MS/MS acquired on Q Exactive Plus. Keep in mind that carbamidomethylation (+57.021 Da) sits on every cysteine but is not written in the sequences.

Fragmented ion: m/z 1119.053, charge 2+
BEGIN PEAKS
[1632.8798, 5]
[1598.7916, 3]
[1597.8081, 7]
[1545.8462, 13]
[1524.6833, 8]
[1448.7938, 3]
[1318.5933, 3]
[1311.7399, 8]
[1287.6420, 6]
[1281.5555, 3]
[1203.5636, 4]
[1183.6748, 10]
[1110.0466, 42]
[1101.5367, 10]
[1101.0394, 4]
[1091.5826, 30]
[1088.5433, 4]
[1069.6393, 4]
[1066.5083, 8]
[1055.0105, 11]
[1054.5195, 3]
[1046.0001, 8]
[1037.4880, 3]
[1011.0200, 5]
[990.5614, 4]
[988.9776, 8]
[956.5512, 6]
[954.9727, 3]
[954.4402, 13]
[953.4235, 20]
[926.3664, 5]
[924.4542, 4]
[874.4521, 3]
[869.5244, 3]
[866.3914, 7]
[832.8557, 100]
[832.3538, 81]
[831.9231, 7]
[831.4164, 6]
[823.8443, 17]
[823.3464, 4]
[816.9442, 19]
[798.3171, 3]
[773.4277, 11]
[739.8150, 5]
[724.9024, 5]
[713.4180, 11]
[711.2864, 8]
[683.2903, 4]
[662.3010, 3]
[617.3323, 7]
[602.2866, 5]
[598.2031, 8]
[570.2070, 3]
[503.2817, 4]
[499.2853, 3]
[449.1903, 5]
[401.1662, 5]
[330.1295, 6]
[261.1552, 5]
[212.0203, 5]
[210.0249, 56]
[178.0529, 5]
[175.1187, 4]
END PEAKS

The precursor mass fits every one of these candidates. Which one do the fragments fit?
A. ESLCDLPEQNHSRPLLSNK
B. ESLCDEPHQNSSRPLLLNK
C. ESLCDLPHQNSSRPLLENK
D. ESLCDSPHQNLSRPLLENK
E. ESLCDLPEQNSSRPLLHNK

D, that is, ESLCDSPHQNLSRPLLENK.

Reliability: 99%
Annotated peaks: [(1110.0466, "prec-18^2"), (816.9442, "y14^2"), (1545.8462, "y13"), (773.4277, "y13^2"), (713.4180, "y6"), (1183.6748, "y10"), (1046.0001, "b18^2"), (1311.7399, "y11"), (1524.6833, "b13"), (988.9776, "b17^2"), (956.5512, "y8"), (1632.8798, "y14"), (724.9024, "y12^2"), (926.3664, "b8"), (261.1552, "y2"), (1011.0200, "y17^2"), (503.2817, "y4"), (1069.6393, "y9"), (924.4542, "b16^2"), (1037.4880, "b18-17^2"), (1281.5555, "b11"), (869.5244, "y7"), (1448.7938, "y12"), (874.4521, "y15^2")]